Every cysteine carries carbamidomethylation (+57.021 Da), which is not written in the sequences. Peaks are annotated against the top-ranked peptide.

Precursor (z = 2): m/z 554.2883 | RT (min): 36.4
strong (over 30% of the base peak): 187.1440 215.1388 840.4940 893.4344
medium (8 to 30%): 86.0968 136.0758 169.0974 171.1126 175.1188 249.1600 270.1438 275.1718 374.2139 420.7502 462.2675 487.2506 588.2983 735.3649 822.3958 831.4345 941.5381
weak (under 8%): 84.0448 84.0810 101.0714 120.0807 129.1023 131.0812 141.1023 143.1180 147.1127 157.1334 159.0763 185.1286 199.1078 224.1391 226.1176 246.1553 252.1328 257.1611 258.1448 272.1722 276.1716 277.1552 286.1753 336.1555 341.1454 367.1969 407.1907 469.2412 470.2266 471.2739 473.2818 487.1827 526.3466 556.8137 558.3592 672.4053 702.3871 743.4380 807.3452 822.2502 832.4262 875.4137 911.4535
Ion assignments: 147.11: y1 +K, 275.17: y2 +Q, 487.25: y4 +PD, 588.30: y5 +T, 735.36: y6 +F, 822.40: y7 +S, 893.43: y8 +A, 215.14: b2 +TL, 286.18: b3 +A, 129.10: y1-H2O, 257.16: y2-H2O, 258.14: y2-NH3, 469.24: y4-H2O, 470.23: y4-NH3, 187.14: a2, 131.08: internal AS-CO, 157.13: internal LA-CO, 159.08: internal AS, 171.11: internal TP-CO, 185.13: internal LA, 199.11: internal TP, 336.16: internal SFT, 341.15: internal PDQ, 407.19: internal ASFT, 84.04: Q-NH3 immonium, 84.08: K-NH3 immonium, 86.10: L/I immonium, 101.07: Q immonium, 120.08: F immonium
Likeliest peptide: TLASFTPDQK
Confidence: 99%
PTMs: none
Formula: C49H78N12O17
Theoretical neutral mass: 1106.5608 Da
Error: +1.1 ppm
Explained intensity: 61%
Precursor neutral mass: 1106.562 Da

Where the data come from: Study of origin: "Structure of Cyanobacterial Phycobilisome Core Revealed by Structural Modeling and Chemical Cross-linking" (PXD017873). Species: Synechocystis sp. PCC 6803 substr. GT-S. Conditions of this sample: treatment: BS3 chemical cross-linking. The peptides result from digestion with trypsin. Mass spectrometer used: Q Exactive HF.